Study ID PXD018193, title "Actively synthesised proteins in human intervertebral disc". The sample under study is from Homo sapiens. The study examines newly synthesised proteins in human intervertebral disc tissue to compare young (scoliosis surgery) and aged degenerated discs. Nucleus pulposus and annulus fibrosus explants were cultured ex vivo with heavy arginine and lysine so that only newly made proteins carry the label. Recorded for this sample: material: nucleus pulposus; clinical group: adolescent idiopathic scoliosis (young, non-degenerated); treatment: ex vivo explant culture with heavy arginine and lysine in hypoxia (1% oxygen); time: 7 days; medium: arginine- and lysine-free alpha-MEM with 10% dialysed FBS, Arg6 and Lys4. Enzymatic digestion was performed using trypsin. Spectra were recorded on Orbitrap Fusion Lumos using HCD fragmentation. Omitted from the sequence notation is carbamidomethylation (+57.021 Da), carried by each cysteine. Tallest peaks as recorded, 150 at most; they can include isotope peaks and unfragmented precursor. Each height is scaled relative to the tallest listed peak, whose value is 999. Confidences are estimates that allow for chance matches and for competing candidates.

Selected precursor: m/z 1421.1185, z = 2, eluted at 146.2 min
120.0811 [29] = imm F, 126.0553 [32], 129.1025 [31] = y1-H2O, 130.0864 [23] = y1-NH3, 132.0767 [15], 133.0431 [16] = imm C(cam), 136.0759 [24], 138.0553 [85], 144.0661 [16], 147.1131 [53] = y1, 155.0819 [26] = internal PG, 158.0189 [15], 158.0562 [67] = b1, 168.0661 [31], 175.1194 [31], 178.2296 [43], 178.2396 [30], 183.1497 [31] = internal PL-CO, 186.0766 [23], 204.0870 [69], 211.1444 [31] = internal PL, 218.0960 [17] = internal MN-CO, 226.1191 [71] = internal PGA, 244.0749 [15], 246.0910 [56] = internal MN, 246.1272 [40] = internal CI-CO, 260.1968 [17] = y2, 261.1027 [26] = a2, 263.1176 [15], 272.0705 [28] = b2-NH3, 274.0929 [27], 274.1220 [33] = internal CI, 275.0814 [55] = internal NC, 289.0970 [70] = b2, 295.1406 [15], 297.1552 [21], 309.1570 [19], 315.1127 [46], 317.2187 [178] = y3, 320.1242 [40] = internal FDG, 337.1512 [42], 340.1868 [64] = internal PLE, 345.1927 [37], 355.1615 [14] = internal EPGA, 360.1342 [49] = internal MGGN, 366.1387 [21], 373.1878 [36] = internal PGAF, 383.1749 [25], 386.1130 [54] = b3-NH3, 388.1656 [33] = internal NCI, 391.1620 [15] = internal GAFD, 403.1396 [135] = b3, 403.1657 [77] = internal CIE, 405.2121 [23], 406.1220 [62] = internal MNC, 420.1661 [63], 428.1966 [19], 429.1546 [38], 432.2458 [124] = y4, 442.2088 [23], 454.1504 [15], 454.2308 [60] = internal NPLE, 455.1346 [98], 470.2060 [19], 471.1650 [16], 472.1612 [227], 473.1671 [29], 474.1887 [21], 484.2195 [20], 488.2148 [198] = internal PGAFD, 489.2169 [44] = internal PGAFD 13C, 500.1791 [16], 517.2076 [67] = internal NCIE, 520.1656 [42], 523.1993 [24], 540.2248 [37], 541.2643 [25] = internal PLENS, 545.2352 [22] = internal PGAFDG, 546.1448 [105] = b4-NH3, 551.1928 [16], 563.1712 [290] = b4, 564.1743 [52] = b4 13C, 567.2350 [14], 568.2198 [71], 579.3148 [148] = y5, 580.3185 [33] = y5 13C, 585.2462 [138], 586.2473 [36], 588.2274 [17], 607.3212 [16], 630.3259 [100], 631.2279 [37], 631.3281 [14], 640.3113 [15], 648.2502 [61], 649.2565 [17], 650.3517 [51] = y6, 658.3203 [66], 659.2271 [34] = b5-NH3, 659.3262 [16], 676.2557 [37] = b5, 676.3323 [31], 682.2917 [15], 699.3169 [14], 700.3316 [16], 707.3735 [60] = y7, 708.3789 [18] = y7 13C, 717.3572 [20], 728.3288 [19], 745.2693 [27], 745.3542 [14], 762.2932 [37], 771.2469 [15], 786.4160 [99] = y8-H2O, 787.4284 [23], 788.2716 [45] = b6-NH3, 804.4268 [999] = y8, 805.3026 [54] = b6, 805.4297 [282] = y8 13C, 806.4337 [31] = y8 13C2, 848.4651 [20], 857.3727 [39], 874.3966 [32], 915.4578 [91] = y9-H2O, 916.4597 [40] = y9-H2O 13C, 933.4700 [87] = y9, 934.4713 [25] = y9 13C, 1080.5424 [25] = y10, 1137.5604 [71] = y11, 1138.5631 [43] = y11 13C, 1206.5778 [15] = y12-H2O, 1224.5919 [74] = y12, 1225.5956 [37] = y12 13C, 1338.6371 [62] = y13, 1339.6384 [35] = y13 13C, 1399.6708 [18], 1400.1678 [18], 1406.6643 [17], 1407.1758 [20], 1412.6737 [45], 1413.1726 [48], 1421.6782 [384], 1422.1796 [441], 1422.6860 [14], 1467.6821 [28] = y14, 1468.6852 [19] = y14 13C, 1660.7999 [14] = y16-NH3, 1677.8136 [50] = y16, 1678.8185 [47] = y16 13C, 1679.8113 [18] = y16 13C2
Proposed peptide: [Carbamyl]-NMNCIEMGGNPLENSGFEPGAFDGLK
Est. probability: 0.80
Observed mass: 2840.222 Da